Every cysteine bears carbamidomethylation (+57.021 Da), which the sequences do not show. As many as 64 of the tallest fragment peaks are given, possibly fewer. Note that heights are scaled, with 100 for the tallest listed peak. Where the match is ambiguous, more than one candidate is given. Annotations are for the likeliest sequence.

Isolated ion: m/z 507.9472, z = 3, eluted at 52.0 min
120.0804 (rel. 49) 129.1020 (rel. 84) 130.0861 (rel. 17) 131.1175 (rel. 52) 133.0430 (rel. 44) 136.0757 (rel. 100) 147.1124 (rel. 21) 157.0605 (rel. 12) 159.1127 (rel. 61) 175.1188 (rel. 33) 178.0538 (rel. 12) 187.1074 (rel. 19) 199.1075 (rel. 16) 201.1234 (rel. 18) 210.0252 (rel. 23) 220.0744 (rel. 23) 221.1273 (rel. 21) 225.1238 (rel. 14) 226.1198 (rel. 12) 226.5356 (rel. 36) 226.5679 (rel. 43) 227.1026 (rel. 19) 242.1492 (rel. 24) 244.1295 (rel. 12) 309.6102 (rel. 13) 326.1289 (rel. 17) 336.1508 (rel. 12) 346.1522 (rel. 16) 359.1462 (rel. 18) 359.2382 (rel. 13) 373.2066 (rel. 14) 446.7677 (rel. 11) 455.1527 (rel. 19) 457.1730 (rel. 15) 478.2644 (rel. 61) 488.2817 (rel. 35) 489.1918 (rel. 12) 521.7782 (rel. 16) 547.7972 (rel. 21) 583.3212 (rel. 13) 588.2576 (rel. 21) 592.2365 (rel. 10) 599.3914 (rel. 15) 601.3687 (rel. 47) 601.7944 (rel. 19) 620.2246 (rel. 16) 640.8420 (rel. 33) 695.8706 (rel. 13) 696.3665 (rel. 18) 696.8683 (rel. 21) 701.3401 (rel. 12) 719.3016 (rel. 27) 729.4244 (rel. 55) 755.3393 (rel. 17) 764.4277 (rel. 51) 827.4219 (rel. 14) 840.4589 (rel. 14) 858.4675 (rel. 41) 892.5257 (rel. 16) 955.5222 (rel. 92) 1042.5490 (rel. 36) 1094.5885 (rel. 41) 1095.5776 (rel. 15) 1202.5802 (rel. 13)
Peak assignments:
| m/z | ion |
|---|---|
| 175.1188 | y1 +R |
| 359.2382 | y3 +LA |
| 488.2817 | y4 +E |
| 601.3687 | y5 +I |
| 764.4277 | y6 +Y |
| 892.5257 | y7 +K |
| 446.7677 | y7^2+ |
| 1094.5885 | y9 +SD |
| 547.7972 | y9^2+ |
| 640.8420 | y11^2+ +SV |
| 242.1492 | b2 +LQ |
| 695.8706 | y12-H2O^2+ |
| 696.3665 | y12-NH3^2+ |
| 225.1238 | b2-NH3 |
| 136.0757 | immonium Y |
| 696.8683 | y12-NH3^2+ M+1 |
Peptide: LQSVSDKYIELAR
Estimated confidence: 0.99
Runners-up: none close
Mods: none
Chemical formula: C67H112N18O22
Precursor mass error: -0.1 ppm
Intensity explained: 28%
Bond coverage: 8 of 12
From protein: SLH domain-containing protein (CBS1_02230, A0ABX5QR12)
Species: Fervidobacterium changbaicum
Residues whose order the peaks leave open: L1-Q2, S3-V4, S5-D6, L11-A12

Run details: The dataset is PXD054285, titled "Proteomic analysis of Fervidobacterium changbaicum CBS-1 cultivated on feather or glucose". Origin (species): Fervidobacterium changbaicum. Sample conditions: strain: CBS-1; genome: CP026721. Protease: trypsin. Run on Orbitrap Exploris 480.